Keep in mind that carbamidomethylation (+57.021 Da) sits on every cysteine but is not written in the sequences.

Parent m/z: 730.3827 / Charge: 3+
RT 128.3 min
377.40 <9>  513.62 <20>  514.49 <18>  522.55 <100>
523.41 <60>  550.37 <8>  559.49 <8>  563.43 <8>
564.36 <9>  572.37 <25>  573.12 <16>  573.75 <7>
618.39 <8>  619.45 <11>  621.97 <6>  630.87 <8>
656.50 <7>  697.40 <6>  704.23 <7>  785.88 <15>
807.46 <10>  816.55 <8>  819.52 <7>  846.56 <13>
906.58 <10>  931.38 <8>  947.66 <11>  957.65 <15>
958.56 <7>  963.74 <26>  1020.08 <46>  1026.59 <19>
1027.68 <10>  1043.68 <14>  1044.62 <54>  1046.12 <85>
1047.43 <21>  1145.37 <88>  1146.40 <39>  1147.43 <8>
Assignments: 377.40 (y3) | 522.55 (y9^2) | 563.43 (y10-H2O^2) | 564.36 (b10-H2O^2) | 572.37 (y10^2) | 619.45 (y5) | 621.97 (b11^2) | 785.88 (b14^2) | 846.56 (y7) | 931.38 (b8) | 947.66 (y8) | 963.74 (b17^2) | 1020.08 (b18^2) | 1044.62 (y9) | 1145.37 (b10) | 1146.40 (b10 isotope)
Interpretation: DFSHDDTLDVPTQVELLIK(+4)
Conf.: high
Error: +2.8 ppm
Share of listed intensity explained: 55%
Bond coverage: 9 of 18
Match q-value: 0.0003
Source protein: Serine/threonine-protein kinase mTOR (MTOR, P42345)
Organism: Homo sapiens
Measured neutral mass: 2188.126 Da

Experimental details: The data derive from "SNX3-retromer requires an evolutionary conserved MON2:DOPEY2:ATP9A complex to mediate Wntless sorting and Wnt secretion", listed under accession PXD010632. Sample organism: Homo sapiens. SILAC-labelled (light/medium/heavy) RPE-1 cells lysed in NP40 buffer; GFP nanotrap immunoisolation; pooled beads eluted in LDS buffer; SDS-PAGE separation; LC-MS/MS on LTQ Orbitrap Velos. Proteolysis: trypsin. Fragmentation by CID; spectra measured on LTQ Orbitrap Velos. Expect fragment mass errors of up to 0.5 m/z.